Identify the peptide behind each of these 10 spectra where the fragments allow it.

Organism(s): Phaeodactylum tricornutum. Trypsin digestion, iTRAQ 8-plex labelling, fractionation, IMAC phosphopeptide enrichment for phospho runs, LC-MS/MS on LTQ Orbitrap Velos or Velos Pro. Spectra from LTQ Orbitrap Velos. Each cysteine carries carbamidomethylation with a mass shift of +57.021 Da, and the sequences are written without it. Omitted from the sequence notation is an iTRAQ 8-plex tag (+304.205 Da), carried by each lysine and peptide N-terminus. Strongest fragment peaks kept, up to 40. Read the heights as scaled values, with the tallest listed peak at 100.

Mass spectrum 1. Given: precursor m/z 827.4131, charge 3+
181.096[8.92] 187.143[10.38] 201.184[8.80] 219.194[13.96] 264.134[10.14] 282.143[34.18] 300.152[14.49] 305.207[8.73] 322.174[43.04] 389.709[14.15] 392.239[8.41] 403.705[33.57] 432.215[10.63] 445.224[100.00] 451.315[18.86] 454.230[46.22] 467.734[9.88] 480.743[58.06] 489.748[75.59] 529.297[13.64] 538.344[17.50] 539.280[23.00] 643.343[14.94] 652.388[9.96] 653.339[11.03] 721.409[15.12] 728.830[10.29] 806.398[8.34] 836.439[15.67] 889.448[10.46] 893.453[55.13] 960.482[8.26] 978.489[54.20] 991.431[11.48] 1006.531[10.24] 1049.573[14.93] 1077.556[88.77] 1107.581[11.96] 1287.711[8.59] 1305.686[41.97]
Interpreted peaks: y1 (451.315); y2 (538.344); y3 (652.388); y6 (991.431); b1 (392.239); b2 (529.297); b3 (643.343); b3++ (322.174); b4 (806.398); b4++ (403.705); b5++ (454.230); b6 (978.489); b6++ (489.748); b7 (1077.556); b7++ (539.280); y4-H3PO4 (721.409); y5-H3PO4 (836.439); y6-H3PO4 (893.453); y7-H3PO4 (1006.531); y8-H3PO4 (1107.581); y10-H3PO4 (1305.686); y10-H3PO4++ (653.339); b5-H2O (889.448); b5-H2O++ (445.224); b6-H2O (960.482); b6-H2O++ (480.743); a7 (1049.573); int(PTT-H2O) (282.143); int(PTT) (300.152); whole tag (305.207)
ID: SHNYTAVPTTIGDS(+79.97)NSK
Estimated probability: 0.98
Elemental formula: C89[13C]14H167N28[15N]2O38P

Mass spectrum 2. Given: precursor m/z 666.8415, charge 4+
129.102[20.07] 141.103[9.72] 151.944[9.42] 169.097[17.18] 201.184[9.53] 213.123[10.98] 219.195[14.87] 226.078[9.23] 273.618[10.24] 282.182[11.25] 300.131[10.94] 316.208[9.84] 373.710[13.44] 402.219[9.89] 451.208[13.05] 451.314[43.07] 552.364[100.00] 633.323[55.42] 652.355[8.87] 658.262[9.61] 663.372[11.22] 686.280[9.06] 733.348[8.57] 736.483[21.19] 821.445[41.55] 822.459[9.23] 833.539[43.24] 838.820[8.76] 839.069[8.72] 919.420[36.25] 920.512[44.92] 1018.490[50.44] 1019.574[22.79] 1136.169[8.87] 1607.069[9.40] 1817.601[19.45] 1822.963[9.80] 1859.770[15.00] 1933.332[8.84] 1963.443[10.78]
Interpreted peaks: no ion series assigned
ID: no confident match

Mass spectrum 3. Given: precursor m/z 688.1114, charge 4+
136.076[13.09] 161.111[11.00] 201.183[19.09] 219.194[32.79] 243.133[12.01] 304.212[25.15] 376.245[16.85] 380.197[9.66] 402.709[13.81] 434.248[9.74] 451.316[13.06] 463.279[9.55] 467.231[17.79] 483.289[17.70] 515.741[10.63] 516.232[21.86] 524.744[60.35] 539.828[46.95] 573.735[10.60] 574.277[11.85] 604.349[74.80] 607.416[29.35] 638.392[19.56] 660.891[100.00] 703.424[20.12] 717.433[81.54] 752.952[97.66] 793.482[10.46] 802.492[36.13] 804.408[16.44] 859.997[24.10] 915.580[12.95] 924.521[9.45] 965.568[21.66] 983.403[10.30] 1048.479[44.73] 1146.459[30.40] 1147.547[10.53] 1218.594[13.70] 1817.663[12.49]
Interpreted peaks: y2 (607.416); y2++ (304.212); y4 (793.482); y6 (965.568); y6++ (483.289); y7++ (539.828); y8++ (604.349); y9++ (660.891); y10++ (717.433); y11++ (752.952); y12++ (802.492); y13++ (859.997); y14++ (924.521); b1 (376.245); b2 (463.279); b8 (1146.459); b6-H3PO4 (804.408); b8-H3PO4 (1048.479); b9-H3PO4 (1147.547); b10-H3PO4 (1218.594); int(LE) (243.133)
ID: AST(+79.97)GSNEDVALLEITAADKR
Estimated probability: 0.50
Other possibilities: ASTGS(+79.97)NEDVALLEITAADKR - 0.40; AS(+79.97)TGSNEDVALLEITAADKR - 0.05

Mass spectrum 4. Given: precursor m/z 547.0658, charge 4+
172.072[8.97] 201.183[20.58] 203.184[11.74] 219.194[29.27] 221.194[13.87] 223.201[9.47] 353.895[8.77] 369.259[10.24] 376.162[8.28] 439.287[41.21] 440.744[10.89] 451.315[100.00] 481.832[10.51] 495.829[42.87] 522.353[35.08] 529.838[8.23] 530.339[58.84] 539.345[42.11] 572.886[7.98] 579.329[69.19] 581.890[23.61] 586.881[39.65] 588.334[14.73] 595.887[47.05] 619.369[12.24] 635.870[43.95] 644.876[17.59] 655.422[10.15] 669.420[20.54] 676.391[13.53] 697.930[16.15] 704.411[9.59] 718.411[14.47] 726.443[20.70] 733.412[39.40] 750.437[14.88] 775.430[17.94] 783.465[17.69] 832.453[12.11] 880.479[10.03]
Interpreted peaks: y1 (451.315); y2 (522.353); y5 (750.437); b1++ (369.259); b5++ (588.334); b6++ (644.876); b7++ (718.411); b9++ (775.430); b10++ (832.453); y3-NH3 (619.369); y4-NH3 (676.391); y5-NH3 (733.412); y6-NH3 (880.479); y6-NH3++ (440.744); b3-H3PO4++ (439.287); b4-H3PO4++ (495.829); b5-H3PO4++ (539.345); b5-H2O++ (579.329); b6-H3PO4++ (595.887); b6-H2O++ (635.870); b7-H3PO4++ (669.420); b8-H3PO4++ (697.930); b9-H3PO4++ (726.443); b10-H3PO4++ (783.465); int(GN) (172.072); int(FGGN) (376.162)
ID: KGT(+79.97)ISLFGGNAK
Estimated probability: 0.98
Elemental formula: C74[13C]21H162N24[15N]3O28P

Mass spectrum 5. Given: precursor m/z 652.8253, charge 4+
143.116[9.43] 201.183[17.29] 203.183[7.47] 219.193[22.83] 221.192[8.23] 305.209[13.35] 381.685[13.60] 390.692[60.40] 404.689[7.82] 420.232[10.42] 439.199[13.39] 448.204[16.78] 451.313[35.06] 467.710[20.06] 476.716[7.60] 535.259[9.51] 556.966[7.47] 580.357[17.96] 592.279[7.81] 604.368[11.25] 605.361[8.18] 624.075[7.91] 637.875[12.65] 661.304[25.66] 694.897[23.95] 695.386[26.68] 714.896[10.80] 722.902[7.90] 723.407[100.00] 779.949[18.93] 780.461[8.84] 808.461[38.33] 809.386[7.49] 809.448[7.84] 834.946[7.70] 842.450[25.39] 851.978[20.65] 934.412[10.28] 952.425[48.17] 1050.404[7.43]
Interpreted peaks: y1 (451.313); y2 (580.357); y3 (695.386); y4 (842.450); y5++ (637.875); y6++ (694.897); y7++ (723.407); y8++ (779.949); y9++ (808.461); y10++ (851.978); b1 (420.232); b2 (535.259); b3 (592.279); b7 (1050.404); y7-NH3++ (714.896); b4-H3PO4 (661.304); b7-H3PO4 (952.425); b11-H3PO4++ (834.946); int(GNK) (604.368); int(NKFD) (809.448); whole tag (305.209); int(GNK) iso1 (605.361); y8++ iso1 (780.461)
ID: DDGS(+79.97)FSGIGNKFDEK
Estimated probability: 0.95
Elemental formula: C90[13C]21H175N27[15N]3O39P

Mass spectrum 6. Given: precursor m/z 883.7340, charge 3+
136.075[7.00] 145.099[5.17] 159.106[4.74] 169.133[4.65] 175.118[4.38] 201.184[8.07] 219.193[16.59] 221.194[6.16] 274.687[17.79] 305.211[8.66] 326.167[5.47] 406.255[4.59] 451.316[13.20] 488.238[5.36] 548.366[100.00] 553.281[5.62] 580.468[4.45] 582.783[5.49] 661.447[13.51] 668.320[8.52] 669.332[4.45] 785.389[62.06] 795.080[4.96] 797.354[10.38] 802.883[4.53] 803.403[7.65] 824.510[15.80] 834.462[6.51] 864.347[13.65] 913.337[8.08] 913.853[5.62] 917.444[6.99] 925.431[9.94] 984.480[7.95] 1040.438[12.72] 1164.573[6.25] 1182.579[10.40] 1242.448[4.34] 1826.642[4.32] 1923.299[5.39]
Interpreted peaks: y1 (451.316); y2 (548.366); y2++ (274.687); y3 (661.447); y4 (824.510); b1 (406.255); b2 (553.281); b3 (668.320); b4 (797.354); b6 (1040.438); Y immonium (136.075); whole tag (305.211); b3 iso1 (669.332)
ID: TM(+15.99)DEQDSDSS(+79.97)SGNAYLPK
Estimated probability: 0.30
Other possibilities: TM(+15.99)DEQDSDSSS(+79.97)GNAYLPK - 0.30; TM(+15.99)DEQDSDS(+79.97)SSGNAYLPK - 0.25; TM(+15.99)DEQDS(+79.97)DSSSGNAYLPK - 0.10

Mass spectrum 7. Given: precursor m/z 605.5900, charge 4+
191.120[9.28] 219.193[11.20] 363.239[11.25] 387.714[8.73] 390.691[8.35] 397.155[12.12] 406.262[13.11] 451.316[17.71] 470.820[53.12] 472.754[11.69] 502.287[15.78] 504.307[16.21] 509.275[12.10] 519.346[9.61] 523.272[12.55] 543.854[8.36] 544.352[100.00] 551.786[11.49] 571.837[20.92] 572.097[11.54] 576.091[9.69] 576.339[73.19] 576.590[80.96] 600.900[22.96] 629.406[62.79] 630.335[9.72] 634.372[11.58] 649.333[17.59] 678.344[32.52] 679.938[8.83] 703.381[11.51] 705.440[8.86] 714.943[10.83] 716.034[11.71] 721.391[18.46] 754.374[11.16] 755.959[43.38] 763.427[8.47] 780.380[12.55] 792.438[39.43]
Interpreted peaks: no ion series assigned
ID: none found

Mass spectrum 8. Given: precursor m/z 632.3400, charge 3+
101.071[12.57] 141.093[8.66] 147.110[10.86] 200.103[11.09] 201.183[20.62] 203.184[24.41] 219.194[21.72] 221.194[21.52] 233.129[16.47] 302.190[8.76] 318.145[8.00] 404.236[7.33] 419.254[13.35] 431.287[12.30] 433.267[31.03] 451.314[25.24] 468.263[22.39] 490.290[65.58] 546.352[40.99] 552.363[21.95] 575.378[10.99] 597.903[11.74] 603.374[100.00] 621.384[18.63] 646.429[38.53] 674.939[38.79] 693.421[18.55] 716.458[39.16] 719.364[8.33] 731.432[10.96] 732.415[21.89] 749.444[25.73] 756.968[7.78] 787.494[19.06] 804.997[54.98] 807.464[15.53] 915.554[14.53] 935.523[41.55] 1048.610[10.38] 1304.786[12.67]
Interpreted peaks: y1 (451.314); y2 (552.363); y3 (719.364); b1 (433.267); b2 (546.352); b3 (693.421); b4 (807.464); b5 (935.523); b6 (1048.610); y3-H3PO4 (621.384); y4-H3PO4 (749.444); Q immonium (101.071)
ID: QIFNQIQS(+79.97)TK
Estimated probability: 0.95
Elemental formula: C67[13C]14H136N21[15N]2O26P

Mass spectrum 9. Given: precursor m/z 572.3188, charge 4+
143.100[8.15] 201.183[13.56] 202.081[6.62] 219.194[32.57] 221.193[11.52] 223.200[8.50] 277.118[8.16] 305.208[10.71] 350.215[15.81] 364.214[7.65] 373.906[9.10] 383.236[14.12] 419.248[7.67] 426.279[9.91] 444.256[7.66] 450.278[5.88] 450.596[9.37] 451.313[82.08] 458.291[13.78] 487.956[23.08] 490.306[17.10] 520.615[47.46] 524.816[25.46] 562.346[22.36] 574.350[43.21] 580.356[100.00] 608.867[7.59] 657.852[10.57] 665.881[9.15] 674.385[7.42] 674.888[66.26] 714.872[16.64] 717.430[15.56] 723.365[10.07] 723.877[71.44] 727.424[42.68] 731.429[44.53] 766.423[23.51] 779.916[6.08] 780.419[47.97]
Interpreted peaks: y1 (451.313); y2 (580.356); y3 (727.424); y3++ (364.214); b1 (419.248); b2++ (426.279); b3++ (490.306); b7++ (723.877); b8++ (780.419); y2-H2O (562.346); b4-H3PO4++ (524.816); b5-H3PO4++ (574.350); b6-H2O++ (657.852); b7-H3PO4++ (674.888); b7-H2O++ (714.872); b8-H3PO4++ (731.429); int(SN) (202.081); int(FE) (277.118); whole tag (305.208)
ID: NKQS(+79.97)VSNLFEK
Estimated probability: 0.98
Elemental formula: C77[13C]21H165N25[15N]3O31P

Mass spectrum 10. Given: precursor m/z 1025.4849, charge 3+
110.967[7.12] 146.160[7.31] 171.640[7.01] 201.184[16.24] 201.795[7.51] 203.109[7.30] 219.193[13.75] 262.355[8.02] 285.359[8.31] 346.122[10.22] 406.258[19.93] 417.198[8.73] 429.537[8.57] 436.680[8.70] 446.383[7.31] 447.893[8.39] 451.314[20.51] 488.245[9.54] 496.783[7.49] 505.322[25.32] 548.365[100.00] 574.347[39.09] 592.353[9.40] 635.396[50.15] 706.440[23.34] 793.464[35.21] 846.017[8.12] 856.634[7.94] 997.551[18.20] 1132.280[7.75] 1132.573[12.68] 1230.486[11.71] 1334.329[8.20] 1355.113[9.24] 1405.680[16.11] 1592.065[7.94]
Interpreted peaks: no ion series assigned
ID: unidentified